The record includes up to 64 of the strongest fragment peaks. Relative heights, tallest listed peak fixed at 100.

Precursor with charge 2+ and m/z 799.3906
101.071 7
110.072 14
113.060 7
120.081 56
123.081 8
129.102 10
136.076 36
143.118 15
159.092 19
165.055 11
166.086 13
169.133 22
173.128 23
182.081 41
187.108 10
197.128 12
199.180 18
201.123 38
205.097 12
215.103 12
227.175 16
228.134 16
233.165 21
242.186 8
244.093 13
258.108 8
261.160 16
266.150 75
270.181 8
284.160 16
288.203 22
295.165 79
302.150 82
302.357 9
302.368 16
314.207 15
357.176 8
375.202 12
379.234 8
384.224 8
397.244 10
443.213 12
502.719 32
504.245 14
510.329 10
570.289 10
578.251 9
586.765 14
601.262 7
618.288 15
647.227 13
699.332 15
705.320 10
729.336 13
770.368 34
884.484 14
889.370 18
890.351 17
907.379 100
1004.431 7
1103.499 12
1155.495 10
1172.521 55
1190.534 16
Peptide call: FLNENSSDPVSLLY
Match confidence: 50%
Runners-up: FINENSSDPVSLLY 50%
Precursor neutral mass: 1596.767 Da
Ions assigned, assuming the first:
101.071 7 unassigned
110.072 14 unassigned
113.060 7 unassigned
120.081 56 F immonium
123.081 8 unassigned
129.102 10 unassigned
136.076 36 Y immonium
143.118 15 unassigned
159.092 19 unassigned
165.055 11 unassigned
166.086 13 unassigned
169.133 22 internal PV-CO
173.128 23 internal SL-CO
182.081 41 y1
187.108 10 internal VS
197.128 12 internal PV
199.180 18 internal LL-CO
201.123 38 internal SL
205.097 12 unassigned
215.103 12 unassigned
227.175 16 internal LL
228.134 16 internal LN
233.165 21 a2
242.186 8 unassigned
244.093 13 internal NE
258.108 8 unassigned
261.160 16 b2
266.150 75 internal PVS-H2O
270.181 8 unassigned
284.160 16 internal PVS
288.203 22 unassigned
295.165 79 y2
302.150 82 unassigned
302.357 9 unassigned
302.368 16 unassigned
314.207 15 internal SLL
357.176 8 internal LNE
375.202 12 b3
379.234 8 unassigned
384.224 8 unassigned
397.244 10 internal PVSL
443.213 12 unassigned
502.719 32 unassigned
504.245 14 b4
510.329 10 internal PVSLL
570.289 10 unassigned
578.251 9 unassigned
586.765 14 unassigned
601.262 7 b5-NH3
618.288 15 b5
647.227 13 unassigned
699.332 15 unassigned
705.320 10 b6
729.336 13 unassigned
770.368 34 unassigned
884.484 14 unassigned
889.370 18 b8-H2O
890.351 17 b8-NH3
907.379 100 b8
1004.431 7 b9
1103.499 12 b10
1155.495 10 unassigned
1172.521 55 b11-H2O
1190.534 16 b11

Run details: Taxonomy: Legionella pneumophila. Digestion protease: trypsin. Acquired on Q Exactive with HCD.